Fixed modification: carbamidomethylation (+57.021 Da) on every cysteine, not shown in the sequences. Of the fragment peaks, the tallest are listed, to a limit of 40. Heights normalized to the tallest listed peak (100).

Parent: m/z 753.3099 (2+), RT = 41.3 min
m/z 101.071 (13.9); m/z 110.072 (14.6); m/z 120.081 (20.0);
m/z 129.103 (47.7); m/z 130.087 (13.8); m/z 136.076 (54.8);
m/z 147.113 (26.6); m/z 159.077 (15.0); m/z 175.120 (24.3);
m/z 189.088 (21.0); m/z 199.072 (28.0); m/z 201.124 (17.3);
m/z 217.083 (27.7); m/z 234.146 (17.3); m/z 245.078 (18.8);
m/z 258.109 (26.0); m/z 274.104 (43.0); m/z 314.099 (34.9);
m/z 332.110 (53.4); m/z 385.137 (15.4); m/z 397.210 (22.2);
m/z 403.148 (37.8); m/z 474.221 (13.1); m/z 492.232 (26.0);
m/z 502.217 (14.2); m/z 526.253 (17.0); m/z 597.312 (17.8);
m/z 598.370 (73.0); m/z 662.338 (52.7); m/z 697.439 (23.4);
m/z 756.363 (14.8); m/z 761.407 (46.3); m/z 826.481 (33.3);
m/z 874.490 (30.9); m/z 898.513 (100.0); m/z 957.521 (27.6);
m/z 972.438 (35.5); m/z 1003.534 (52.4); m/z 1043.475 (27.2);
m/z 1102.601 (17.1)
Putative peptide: DTDMASEMVEYSK
Posterior probability: 99%
PTMs: none | Chemical formula: C61H96N14O26S2 | Theoretical neutral mass: 1504.6062 Da | Precursor mass error: -0.6 ppm | Matched intensity: 36% | Cleavages seen: 9 of 12 | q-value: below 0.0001 | Measured neutral mass: 1504.605 Da
Ions assigned:
136.076  immonium Y
332.110  b3
129.103  y1-H2O
972.438  y8
314.099  b3-H2O
199.072  b2-H2O
217.083  b2
1043.475  y9
147.113  y1
397.210  y3
189.088  a2
234.146  y2
526.253  y4
756.363  y6
130.087  y1-NH3

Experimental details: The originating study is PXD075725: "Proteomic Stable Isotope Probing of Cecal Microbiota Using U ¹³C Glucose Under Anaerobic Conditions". Sample conditions: organism: mouse cecal microbiota; treatment: 100% U-13C glucose labelling; medium: deoxygenated M9 medium with 0.3 g/L sodium thioglycolate; setting: anaerobic incubation. The proteins were cleaved with trypsin. MS instrument: Orbitrap Fusion Lumos | fragmentation: HCD.